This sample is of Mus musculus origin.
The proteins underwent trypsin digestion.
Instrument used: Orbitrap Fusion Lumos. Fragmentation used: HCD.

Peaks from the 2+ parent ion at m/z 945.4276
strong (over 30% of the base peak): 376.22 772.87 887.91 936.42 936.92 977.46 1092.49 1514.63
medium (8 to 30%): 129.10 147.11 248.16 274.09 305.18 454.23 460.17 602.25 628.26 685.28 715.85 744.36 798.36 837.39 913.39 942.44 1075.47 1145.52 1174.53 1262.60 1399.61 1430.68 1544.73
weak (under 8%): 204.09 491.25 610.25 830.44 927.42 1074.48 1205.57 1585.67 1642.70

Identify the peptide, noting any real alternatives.
DTEGGPAGLDSRNEDAGTK
Match confidence: 99%

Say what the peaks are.
* 147.11 = y1 +K
* 248.16 = y2 +T
* 305.18 = y3 +G
* 376.22 = y4 +A
* 491.25 = y5 +D
* 977.46 = y9
* 1092.49 = y10 +D
* 1205.57 = y11 +L
* 1262.60 = y12 +G
* 1430.68 = y14 +PA
* 715.85 = y14++
* 744.36 = y15++ +G
* 1544.73 = y16 +G
* 772.87 = y16++
* 837.39 = y17++ +E
* 887.91 = y18++ +T
* 460.17 = b5
* 628.26 = b7 +PA
* 685.28 = b8 +G
* 798.36 = b9 +L
* 913.39 = b10 +D
* 1399.61 = b14
* 1514.63 = b15 +D
* 1585.67 = b16 +A
* 1642.70 = b17 +G
* 129.10 = y1-H2O
* 1074.48 = y10-H2O
* 1075.47 = y10-NH3
* 610.25 = b7-H2O
* 936.42 = prec-H2O++
* 936.92 = prec-NH3++
* 454.23 = int. PAGLD